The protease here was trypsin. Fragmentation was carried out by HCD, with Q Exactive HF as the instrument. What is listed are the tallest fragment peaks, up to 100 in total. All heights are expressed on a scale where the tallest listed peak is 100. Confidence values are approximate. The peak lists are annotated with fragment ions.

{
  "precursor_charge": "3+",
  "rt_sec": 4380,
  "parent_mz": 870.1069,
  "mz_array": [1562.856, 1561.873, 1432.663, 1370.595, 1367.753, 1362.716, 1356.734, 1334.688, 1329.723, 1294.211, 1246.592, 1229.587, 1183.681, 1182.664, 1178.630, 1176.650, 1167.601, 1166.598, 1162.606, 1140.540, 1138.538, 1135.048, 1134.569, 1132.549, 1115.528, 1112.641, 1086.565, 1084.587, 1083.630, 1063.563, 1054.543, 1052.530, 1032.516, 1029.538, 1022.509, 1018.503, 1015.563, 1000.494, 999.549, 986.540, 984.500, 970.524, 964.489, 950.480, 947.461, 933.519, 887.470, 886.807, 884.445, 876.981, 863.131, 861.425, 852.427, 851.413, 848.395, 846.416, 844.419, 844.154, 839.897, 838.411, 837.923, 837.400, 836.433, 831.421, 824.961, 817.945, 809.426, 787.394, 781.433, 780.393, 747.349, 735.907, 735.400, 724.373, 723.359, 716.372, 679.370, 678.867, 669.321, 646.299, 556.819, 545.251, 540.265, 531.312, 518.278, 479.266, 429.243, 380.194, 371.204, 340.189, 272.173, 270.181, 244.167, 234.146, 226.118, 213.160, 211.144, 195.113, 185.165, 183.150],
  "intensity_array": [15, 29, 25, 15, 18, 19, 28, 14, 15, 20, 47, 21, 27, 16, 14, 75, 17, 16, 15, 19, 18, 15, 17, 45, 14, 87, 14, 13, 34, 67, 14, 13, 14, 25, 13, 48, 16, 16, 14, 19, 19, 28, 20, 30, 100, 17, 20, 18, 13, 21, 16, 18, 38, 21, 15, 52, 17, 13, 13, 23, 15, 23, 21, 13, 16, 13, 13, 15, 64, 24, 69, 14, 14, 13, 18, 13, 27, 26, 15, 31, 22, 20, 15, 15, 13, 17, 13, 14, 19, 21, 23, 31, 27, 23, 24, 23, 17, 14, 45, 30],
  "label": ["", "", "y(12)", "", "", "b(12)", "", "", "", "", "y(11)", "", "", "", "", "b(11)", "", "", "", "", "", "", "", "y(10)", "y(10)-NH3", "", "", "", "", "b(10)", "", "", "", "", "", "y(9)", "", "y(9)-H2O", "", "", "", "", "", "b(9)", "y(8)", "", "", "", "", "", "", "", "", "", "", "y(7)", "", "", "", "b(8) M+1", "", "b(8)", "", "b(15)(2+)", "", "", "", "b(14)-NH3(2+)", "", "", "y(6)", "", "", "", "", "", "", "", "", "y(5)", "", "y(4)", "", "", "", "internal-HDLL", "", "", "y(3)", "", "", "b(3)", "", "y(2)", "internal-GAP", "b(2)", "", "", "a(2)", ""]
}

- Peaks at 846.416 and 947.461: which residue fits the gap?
  The spacing of 101.045 matches threonine (T), whose residue mass is 101.048.

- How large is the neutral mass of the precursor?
  The expression (m/z − 1.00728) × 3 evaluates to 2607.299 Da.

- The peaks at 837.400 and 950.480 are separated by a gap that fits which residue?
  The observed gap, 113.080, agrees with the residue mass of leucine or isoleucine (L/I), 113.084.

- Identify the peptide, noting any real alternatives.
  #1 IVGAPM(+15.99)HDLLLWNNATVTTC(+71.04)HSK, very high

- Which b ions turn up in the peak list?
  b2, b3, b8, b9, b10, b11, b12 and b15.